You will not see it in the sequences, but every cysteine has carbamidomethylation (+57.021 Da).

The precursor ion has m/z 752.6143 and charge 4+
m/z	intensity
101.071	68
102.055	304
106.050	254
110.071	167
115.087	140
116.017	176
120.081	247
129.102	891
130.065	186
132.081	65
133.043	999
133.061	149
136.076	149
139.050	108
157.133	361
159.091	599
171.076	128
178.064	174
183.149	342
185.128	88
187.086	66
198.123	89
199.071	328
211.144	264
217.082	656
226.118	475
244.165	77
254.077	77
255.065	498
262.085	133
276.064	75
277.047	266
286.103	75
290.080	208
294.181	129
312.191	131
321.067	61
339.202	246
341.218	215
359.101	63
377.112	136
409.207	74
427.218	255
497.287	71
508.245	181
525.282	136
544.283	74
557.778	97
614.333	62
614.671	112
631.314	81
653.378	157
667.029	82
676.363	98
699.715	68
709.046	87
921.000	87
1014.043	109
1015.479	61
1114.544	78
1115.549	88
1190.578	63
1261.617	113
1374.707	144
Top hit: ALKYETHGDVFIKPQLWPLTDCCES
Certainty: 0.90
Modifications: only the fixed ones | Calculated mass: 3006.4256 Da | Mass error: +0.8 ppm | Intensity explained: 51% | Species: Rattus norvegicus | Order taken from the database: A1-L2, K3-D9, K13-L16, P18-E24
Fragment ions:
ion	m/z
C(cam) immonium	133.043
y2-H2O	217.082
W immonium	159.091
a2	157.133
E immonium	102.055
internal-PLTD	427.218
y1	106.050
F immonium	120.081
internal-PQL	339.202
b9 2+	508.245
H immonium	110.071
Y immonium	136.076
b12	1374.707
y3-H2O	377.112
internal-PQLW	525.282
internal-PLT	312.191
internal-PLT-H2O	294.181
b11	1261.617
b16 3+ isotope	614.671
b17 2+	1014.043
b17 3+	676.363
b10 2+	557.778
b10 isotope	1115.549
b2	185.128
b16 2+	921.000
b11 2+	631.314
b10	1114.544
Q immonium	101.071
b16 3+	614.333
b9	1015.479

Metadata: The sample was sourced from Rattus norvegicus. The sample: method: nanoLC-MS/MS, data-dependent acquisition, label-free. Protease: trypsin.